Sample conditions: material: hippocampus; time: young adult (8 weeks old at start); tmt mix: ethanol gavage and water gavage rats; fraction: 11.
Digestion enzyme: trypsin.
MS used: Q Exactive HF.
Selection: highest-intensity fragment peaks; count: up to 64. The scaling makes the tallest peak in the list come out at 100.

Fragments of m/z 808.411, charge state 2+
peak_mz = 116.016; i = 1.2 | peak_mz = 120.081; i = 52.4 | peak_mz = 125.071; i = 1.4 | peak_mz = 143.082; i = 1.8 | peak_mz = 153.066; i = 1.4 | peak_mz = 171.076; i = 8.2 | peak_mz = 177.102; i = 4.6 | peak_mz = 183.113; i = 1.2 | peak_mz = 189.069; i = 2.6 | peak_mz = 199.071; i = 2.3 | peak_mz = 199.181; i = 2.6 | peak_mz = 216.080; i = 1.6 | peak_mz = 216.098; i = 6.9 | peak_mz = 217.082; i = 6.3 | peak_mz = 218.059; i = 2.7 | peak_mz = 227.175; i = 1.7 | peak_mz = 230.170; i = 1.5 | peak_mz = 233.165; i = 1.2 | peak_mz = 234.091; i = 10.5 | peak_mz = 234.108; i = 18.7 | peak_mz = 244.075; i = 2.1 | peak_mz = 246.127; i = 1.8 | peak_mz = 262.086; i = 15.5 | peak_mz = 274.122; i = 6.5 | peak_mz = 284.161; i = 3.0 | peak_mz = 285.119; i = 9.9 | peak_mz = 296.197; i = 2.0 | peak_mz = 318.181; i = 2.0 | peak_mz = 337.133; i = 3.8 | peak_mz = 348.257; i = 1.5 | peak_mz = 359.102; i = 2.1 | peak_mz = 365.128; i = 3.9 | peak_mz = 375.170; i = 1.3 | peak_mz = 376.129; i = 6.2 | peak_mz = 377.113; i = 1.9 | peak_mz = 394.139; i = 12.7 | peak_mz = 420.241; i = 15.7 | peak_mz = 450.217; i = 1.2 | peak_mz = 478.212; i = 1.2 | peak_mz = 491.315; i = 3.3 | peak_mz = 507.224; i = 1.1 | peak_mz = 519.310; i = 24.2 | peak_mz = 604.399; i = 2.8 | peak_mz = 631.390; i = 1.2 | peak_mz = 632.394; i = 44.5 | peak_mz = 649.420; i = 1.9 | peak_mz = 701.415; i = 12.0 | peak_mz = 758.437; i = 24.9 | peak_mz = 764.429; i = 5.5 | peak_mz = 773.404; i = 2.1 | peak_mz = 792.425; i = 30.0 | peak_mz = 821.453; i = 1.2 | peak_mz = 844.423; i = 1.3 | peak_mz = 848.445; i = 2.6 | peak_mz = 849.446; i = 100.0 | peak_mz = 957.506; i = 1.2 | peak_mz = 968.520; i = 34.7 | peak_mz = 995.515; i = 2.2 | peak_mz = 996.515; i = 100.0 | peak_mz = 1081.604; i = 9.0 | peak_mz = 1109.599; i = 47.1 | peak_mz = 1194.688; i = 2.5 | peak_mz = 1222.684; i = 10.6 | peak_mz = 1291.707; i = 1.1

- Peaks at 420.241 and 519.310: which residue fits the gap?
  Gap: 99.069 | Match: valine (V) | Residue mass: 99.068

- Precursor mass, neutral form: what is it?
  With 1.00728 as the proton mass, (m/z − 1.00728) × 2 = 1614.807 Da.

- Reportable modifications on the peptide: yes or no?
  Yes, modified as follows: a TMTpro tag on the N-terminus, carbamidomethylation on C4 and carbamidomethylation on C9.

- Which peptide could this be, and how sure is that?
  [TMTpro]-DVLC[Carbamidomethyl]GFLLC[Carbamidomethyl]TN
Confidence in the match: 99%

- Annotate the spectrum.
  120.081 = imm F, 199.181 = internal LL-CO, 216.098 = y2-H2O+, 217.082 = y2-NH3+, 218.059 = internal C[Carbamidomethyl]G, 227.175 = internal LL, 234.091 = internal C[Carbamidomethyl]T-CO, 234.108 = y2+, 244.075 = internal C[Carbamidomethyl]T-H2O, 246.127 = internal LC[Carbamidomethyl]-CO, 262.086 = internal C[Carbamidomethyl]T, 274.122 = internal LC[Carbamidomethyl], 318.181 = internal GFL, 365.128 = internal C[Carbamidomethyl]GF, 375.170 = internal LC[Carbamidomethyl]T, 376.129 = y3-H2O+, 377.113 = y3-NH3+, 394.139 = y3+, 420.241 = b1+, 478.212 = internal LC[Carbamidomethyl]GF, 491.315 = a2+, 507.224 = y4+, 519.310 = b2+, 604.399 = a3+, 632.394 = b3+, 764.429 = a4+, 792.425 = b4+, 821.453 = a5+, 849.446 = b5+, 968.520 = a6+, 996.515 = b6+, 1081.604 = a7+, 1109.599 = b7+, 1194.688 = a8+, 1222.684 = b8+

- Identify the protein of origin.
  ADAM metallopeptidase domain 22 (Adam22, A0A8I5Y6E8), residues 594 to 604 (other genes whose proteins hold it: 2).

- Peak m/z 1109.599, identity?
  m/z 1109.599 = b7+; the first 7 residues (DVLCGFL), charge 1+.